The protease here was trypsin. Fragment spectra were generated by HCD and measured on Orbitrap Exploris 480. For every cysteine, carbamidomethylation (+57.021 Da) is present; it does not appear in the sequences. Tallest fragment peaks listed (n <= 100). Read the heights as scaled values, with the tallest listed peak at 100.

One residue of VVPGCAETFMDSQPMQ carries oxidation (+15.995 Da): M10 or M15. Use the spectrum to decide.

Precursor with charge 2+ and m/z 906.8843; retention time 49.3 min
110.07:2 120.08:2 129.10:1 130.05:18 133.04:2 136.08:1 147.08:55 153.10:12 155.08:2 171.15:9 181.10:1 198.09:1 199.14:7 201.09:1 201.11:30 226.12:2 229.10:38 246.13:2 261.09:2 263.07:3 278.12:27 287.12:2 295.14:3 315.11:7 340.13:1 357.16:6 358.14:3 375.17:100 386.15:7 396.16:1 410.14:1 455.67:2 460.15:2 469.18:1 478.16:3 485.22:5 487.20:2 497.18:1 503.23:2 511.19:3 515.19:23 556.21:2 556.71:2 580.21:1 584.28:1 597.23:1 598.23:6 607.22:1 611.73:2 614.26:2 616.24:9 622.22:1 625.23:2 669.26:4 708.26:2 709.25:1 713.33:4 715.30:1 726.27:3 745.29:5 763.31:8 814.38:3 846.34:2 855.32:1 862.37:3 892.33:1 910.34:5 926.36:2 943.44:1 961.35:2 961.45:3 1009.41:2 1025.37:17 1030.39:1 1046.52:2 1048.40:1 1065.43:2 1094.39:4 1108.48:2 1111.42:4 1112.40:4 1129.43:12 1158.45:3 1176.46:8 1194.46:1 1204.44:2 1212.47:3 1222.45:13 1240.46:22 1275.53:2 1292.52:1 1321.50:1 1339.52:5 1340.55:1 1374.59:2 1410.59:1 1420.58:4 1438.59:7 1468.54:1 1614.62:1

A fit to y2 at 278.12, y3 at 375.17 and b13 at 1438.59 is obtained with M10 and not with M15. Site = M10; peptide = VVPGCAETFM[Oxidation]DSQPMQ.

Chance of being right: 99%
Annotation: [(147.08, "y1"), (278.12, "y2"), (375.17, "y3"), (503.23, "y4"), (1614.62, "y14"), (199.14, "b2"), (584.28, "b6"), (713.33, "b7"), (814.38, "b8"), (961.45, "b9"), (1108.48, "b10"), (1438.59, "b13"), (130.05, "y1-NH3"), (261.09, "y2-NH3"), (357.16, "y3-H2O"), (358.14, "y3-NH3"), (485.22, "y4-H2O"), (943.44, "b9-H2O"), (1292.52, "b12-H2O"), (1374.59, "b13-CH4SO"), (1420.58, "b13-H2O"), (171.15, "a2"), (1410.59, "a13"), (155.08, "PG internal"), (201.11, "PM-CO internal"), (226.12, "QP internal"), (229.10, "PM internal"), (263.07, "M[Oxidation]D internal"), (315.11, "PGC internal"), (386.15, "PGCA internal"), (396.16, "TFM[Oxidation] internal"), (410.14, "FM[Oxidation]D internal"), (478.16, "M[Oxidation]DSQ internal"), (511.19, "TFM[Oxidation]D internal"), (515.19, "PGCAE internal"), (616.24, "PGCAET internal"), (120.08, "immonium F"), (133.04, "immonium C(cam)")]